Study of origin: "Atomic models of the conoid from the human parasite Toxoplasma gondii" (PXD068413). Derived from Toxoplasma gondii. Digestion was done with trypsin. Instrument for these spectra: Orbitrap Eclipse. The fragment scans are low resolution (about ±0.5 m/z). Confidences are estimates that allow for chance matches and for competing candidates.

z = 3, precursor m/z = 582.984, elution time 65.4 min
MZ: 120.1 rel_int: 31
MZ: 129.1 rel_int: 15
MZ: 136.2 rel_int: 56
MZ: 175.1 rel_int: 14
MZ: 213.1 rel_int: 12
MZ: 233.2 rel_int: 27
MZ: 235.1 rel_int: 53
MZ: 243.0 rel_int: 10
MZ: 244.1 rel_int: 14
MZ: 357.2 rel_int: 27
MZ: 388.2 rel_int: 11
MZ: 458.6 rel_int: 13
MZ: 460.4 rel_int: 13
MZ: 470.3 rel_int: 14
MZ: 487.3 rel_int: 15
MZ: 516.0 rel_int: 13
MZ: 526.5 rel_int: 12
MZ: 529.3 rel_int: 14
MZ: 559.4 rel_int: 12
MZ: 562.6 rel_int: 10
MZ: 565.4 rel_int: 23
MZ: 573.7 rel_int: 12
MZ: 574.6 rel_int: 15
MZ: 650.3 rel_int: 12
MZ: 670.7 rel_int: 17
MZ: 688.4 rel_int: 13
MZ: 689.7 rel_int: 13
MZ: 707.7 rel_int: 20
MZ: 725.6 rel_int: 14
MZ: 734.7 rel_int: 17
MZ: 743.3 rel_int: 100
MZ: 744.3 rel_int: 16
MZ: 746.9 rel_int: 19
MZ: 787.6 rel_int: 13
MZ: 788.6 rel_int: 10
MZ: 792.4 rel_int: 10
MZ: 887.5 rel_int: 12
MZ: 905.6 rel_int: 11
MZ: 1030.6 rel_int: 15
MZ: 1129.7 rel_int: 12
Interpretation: YVANGLVDKVEVLGDR
Estimated confidence: 0.99
Alternative assignments: none close
Formula: C77H127N21O25 | Monoisotopic mass: 1745.9312 Da | Matched intensity: 53% | Backbone bonds with an ion: 12 of 15 | Protein's organism: Toxoplasma gondii | Measured neutral mass: 1745.930 Da
Assignments: imm(Y) = 136.2, y1 = 175.1, a2 = 235.1, y8 2+ = 458.6, y4 = 460.4, b5-H2O = 487.3, y9 2+ = 516.0, y5 = 559.4, y10 2+ = 565.4, y12 2+ = 650.3, y6 = 688.4, y13 2+ = 707.7, y14 2+ = 743.3, y7 = 787.6, y15 2+ = 792.4, y9 = 1030.6, y10 = 1129.7